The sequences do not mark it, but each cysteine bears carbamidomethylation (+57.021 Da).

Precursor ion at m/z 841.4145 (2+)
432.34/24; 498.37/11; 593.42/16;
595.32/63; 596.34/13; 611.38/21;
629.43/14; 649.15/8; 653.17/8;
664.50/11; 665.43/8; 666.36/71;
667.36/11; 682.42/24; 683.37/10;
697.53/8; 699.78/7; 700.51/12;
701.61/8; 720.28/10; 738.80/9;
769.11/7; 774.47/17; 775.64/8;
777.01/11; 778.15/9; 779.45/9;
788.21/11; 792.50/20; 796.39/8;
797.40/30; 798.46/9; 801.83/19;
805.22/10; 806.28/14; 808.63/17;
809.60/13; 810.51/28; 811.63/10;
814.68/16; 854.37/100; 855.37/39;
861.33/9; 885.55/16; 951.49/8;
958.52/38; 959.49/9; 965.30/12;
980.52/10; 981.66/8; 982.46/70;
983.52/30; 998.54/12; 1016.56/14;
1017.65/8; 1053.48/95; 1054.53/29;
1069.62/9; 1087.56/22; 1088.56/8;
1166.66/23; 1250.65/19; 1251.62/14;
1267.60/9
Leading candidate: ALETTLAQGMAYEQR
Probability correct: 99%
Modifications: none
Formula: C71H116N20O25S
From protein: Probable enoyl-CoA hydratase, mitochondrial (TCDM_00259, V5DTT7)
Measured neutral mass: 1680.814 Da
Fragment assignments: 432.34: y3+, 498.37: b5-H2O+, 595.32: y4+, 596.34: y4+ 13C, 611.38: b6-H2O+, 629.43: b6+, 666.36: y5+, 667.36: y5+ 13C, 682.42: b7-H2O+, 683.37: b7-H2O+ 13C, 700.51: b7+, 797.40: y6+, 798.46: y6+ 13C, 810.51: b8-H2O+, 811.63: b8-H2O+ 13C, 854.37: y7+, 855.37: y7+ 13C, 885.55: b9+, 982.46: y8+, 983.52: y8+ 13C, 998.54: b10-H2O+, 1016.56: b10+, 1017.65: b10+ 13C, 1053.48: y9+, 1054.53: y9+ 13C, 1069.62: b11-H2O+, 1087.56: b11+, 1088.56: b11+ 13C, 1166.66: y10+, 1250.65: b12+, 1251.62: b12+ 13C, 1267.60: y11+

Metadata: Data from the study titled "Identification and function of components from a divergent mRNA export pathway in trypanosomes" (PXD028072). The sample was obtained from Trypanosoma cruzi Dm28c. Conditions of this sample: strain: Dm28c; treatment: pull-down bait TcSub2. Proteolysis was carried out with trypsin. Acquisition was done on LTQ Orbitrap XL ETD. The fragment scans are low resolution (about ±0.5 m/z).